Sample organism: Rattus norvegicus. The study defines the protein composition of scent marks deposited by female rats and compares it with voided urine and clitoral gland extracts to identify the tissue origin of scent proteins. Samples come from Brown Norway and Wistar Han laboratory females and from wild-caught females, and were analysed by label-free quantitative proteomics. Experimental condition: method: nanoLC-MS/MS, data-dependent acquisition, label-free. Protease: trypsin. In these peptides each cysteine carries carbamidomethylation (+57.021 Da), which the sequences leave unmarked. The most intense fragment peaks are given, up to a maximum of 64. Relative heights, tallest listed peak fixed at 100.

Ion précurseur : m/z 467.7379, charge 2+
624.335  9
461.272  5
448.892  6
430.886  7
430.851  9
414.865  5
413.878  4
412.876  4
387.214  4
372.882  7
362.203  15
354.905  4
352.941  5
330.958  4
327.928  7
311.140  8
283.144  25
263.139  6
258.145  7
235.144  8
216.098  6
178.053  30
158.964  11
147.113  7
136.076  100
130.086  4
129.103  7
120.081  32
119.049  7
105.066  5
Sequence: YFYVSQK, 98%
Molecular formula: C46H63N9O12 | Calculated monoisotopic mass: 933.4596 Da | Precursor error: +1.7 ppm | Measured neutral mass: 933.461 Da
Annotated peaks:
ion	m/z
imm(Y)	136.076
imm(F)	120.081
a2	283.144
y3	362.203
y5	624.335
internal YV-CO	235.144
b2	311.140
y1	147.113
y2-NH3	258.145
y1-H2O	129.103
internal SQ	216.098
internal YV	263.139
y4	461.272
y1-NH3	130.086